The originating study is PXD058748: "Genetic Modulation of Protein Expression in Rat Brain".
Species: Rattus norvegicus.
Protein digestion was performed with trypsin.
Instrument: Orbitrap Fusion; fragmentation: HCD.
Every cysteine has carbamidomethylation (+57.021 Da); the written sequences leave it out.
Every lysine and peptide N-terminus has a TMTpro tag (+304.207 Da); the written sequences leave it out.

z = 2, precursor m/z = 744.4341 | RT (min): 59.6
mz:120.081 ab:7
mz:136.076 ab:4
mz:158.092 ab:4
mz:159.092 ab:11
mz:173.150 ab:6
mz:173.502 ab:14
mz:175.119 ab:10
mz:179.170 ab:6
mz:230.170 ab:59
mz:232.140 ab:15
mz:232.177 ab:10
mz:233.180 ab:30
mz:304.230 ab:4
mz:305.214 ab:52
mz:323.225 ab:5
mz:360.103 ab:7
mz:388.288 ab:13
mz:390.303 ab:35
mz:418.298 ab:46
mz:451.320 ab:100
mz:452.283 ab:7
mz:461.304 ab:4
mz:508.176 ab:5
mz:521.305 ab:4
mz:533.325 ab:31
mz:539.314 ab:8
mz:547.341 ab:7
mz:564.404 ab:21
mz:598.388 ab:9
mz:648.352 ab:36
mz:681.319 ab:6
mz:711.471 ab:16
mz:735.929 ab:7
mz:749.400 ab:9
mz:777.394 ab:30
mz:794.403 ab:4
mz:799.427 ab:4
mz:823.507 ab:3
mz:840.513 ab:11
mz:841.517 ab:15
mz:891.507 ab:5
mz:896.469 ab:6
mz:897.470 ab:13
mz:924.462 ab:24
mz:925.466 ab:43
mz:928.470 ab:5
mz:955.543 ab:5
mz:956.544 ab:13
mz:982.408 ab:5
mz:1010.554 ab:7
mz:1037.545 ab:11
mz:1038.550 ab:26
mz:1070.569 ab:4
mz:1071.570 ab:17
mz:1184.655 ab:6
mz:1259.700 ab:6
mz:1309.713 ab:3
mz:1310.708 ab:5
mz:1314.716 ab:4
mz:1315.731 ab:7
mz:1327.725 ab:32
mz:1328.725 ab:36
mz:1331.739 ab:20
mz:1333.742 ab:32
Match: EVDELFK (more likely than not); alternatively EVDEIFK (less likely)
The sequence fits with Ile and with Leu.
Peaks accounted for (top candidate): 120.081: immonium F | 305.214: intact tag | 451.320: y_1+ | 533.325: b_2+ | 598.388: y_2+ | 648.352: b_3+ | 711.471: y_3+ | 749.400: a_4+ | 777.394: b_4+ | 840.513: y_4+ | 955.543: y_5+ | 1037.545: b_6+